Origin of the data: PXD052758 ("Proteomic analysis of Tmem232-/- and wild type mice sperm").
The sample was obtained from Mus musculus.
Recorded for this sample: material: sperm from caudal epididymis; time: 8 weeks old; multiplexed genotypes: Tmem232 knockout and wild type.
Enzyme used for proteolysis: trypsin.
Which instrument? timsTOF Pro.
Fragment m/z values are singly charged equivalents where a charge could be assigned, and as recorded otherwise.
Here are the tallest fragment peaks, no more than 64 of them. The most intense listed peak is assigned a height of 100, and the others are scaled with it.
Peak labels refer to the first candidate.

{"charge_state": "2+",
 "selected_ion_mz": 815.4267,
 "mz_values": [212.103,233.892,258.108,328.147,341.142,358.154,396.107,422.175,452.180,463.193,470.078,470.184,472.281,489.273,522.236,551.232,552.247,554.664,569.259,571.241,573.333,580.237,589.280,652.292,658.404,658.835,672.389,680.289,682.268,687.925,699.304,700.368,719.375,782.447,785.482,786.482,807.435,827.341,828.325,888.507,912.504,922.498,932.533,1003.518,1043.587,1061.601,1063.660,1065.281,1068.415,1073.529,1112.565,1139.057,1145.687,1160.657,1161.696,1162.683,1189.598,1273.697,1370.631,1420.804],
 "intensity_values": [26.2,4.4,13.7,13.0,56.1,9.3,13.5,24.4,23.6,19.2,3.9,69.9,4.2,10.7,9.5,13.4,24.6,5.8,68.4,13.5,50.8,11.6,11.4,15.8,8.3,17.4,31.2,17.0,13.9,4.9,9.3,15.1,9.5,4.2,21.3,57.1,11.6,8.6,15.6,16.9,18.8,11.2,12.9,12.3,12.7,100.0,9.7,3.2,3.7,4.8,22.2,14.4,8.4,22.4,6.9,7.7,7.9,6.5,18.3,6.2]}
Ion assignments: {"472.281": "y4", "573.333": "y5", "672.389": "y6", "785.482": "y7", "932.533": "y8", "1061.601": "y9", "1160.657": "y10", "341.142": "b3", "470.184": "b4", "569.259": "b5", "1043.587": "y9-18", "700.368": "y12-18^2", "452.180": "b4-18", "551.232": "b5-18", "680.289": "b6-18", "827.341": "b7-18", "828.325": "b7-17", "258.108": "int. QE"}
Proposed peptides:
1) [Delta:H(2)C(2)]-EGQEVEFLVTSLPR - 40%
Precursor neutral mass: 1628.839 Da